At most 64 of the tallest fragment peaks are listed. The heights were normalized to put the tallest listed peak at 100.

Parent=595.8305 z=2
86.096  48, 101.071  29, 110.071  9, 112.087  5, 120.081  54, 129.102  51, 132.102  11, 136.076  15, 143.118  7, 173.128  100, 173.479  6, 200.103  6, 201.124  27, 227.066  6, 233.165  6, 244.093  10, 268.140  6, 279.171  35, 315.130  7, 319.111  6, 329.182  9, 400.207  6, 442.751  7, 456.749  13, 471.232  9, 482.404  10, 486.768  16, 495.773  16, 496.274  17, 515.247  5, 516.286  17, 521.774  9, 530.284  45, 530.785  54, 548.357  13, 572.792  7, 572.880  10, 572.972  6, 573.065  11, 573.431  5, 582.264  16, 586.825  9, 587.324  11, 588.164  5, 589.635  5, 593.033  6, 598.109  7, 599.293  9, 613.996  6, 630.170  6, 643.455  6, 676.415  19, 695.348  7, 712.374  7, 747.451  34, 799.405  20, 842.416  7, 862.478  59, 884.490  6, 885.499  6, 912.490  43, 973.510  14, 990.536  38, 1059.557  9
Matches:
1. SLQDAQRLFL, probability 0.99
Mods: none
Elemental formula: C53H87N15O16
Share of listed intensity explained: 75%
Bond coverage: 8 of 9
Stretches of unproven order: S1-L2
Fragment annotation:
86.096  48 imm(L/I), 101.071  29 imm(Q), 110.071  9 none, 112.087  5 imm(R-NH3), 120.081  54 imm(F), 129.102  51 none, 132.102  11 y1+, 136.076  15 none, 143.118  7 none, 173.128  100 a2+, 173.479  6 none, 200.103  6 internal AQ, 201.124  27 b2+, 227.066  6 none, 233.165  6 none, 244.093  10 internal QD, 268.140  6 none, 279.171  35 y2+, 315.130  7 internal QDA, 319.111  6 none, 329.182  9 b3+, 400.207  6 b7++, 442.751  7 none, 456.749  13 b8++, 471.232  9 internal DAQR, 482.404  10 none, 486.768  16 y8-H2O++, 495.773  16 y8++, 496.274  17 y8++ 13C, 515.247  5 b5+, 516.286  17 none, 521.774  9 b9-NH3++, 530.284  45 b9++, 530.785  54 b9++ 13C, 548.357  13 y4+, 572.792  7 none, 572.880  10 none, 572.972  6 none, 573.065  11 none, 573.431  5 none, 582.264  16 none, 586.825  9 precursor-H2O++, 587.324  11 precursor-H2O++ 13C, 588.164  5 none, 589.635  5 none, 593.033  6 none, 598.109  7 none, 599.293  9 none, 613.996  6 none, 630.170  6 none, 643.455  6 none, 676.415  19 y5+, 695.348  7 none, 712.374  7 none, 747.451  34 y6+, 799.405  20 b7+, 842.416  7 none, 862.478  59 y7+, 884.490  6 a8+, 885.499  6 a8+ 13C, 912.490  43 b8+, 973.510  14 y8-NH3+, 990.536  38 y8+, 1059.557  9 b9+

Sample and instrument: The material is from Homo sapiens. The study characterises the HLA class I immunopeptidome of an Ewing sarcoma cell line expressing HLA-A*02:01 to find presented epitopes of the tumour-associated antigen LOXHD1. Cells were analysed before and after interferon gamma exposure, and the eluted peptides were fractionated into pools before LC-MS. Sample details: run type: fraction series; strain: SK-N-MC expressing HLA-A*02:01; material: cells; health: Ewing sarcoma; treatment: interferon gamma; dose: 100 IU/mL; time: 24 h; extract: HLA class I peptides (bb7.2 immunoprecipitation); fraction: 7. Protease digestion: not performed. How were the spectra acquired? On Orbitrap Fusion, using HCD.